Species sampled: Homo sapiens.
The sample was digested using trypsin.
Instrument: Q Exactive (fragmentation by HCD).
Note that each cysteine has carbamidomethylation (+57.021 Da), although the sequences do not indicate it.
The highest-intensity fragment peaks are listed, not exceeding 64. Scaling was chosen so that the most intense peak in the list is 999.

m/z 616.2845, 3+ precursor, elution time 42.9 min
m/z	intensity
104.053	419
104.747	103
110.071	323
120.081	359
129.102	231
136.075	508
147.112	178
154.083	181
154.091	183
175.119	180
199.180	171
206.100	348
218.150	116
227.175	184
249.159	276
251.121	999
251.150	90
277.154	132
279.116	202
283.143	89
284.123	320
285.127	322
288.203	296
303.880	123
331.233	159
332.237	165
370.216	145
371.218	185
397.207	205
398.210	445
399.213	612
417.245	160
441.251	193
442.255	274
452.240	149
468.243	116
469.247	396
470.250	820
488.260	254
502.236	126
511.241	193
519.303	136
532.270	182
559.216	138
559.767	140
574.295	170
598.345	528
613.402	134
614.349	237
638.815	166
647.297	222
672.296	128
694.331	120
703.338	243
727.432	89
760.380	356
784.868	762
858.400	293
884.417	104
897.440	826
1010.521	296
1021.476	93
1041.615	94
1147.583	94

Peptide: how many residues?
The peptide has 14 residues.

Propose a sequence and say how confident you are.
MFYEEHLHLDDEIR - 99%

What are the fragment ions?
175.119 [y1]; 288.203 [y2]; 417.245 [y3]; 532.270 [y4]; 647.297 [y5]; 760.380 [y6]; 897.440 [y7]; 1010.521 [y8]; 1147.583 [y9]; 574.295 [y9²⁺]; 638.815 [y10²⁺]; 703.338 [y11²⁺]; 784.868 [y12²⁺]; 858.400 [y13²⁺]; 279.116 [b2]; 694.331 [y11-H2O²⁺]; 251.121 [a2]; 251.150 [int. HL]; 559.216 [int. YEEH]; 104.053 [M immonium]; 110.071 [H immonium]; 120.081 [F immonium]; 136.075 [Y immonium]

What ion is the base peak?
The peak at m/z 251.121 belongs to a2, i.e. the first 2 residues (MF), charge 1+, minus CO.

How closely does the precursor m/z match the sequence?
Expected m/z 616.2858; deviation -2.1 ppm.

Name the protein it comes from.
Acireductone dioxygenase (ADI1, Q9BV57), residues 83 to 96.

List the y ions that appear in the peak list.
y1, y2, y3, y4, y5, y6, y7, y8, y9, y10, y11, y12 and y13.